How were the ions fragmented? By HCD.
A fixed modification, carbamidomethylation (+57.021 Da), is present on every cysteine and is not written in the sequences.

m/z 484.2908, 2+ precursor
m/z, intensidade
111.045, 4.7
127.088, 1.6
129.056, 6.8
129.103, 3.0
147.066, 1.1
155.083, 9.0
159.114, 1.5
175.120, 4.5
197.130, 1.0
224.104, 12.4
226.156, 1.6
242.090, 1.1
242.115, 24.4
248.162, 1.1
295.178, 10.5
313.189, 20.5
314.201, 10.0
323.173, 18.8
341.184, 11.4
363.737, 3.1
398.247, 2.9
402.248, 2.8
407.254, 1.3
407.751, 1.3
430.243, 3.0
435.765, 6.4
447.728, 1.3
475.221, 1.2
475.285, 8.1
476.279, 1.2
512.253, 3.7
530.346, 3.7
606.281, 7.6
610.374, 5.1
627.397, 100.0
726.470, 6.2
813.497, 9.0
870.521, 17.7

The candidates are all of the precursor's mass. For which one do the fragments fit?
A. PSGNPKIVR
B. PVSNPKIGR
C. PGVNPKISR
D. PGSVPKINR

It's D: PGSVPKINR.

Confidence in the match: very high
Ions assigned: 627.397 is y5, 242.115 is b3, 313.189 is a4, 323.173 is b4-H2O, 870.521 is y8, 224.104 is b3-H2O, 341.184 is b4, 314.201 is y5^2, 813.497 is y7, 155.083 is b2, 475.285 is prec-H2O^2, 435.765 is y8^2, 726.470 is y6, 610.374 is y5-NH3, 175.120 is y1, 530.346 is y4, 363.737 is y6^2, 398.247 is y7-H2O^2, 402.248 is y3, 226.156 is int PK, 127.088 is a2, 407.254 is y7^2, 197.130 is int VP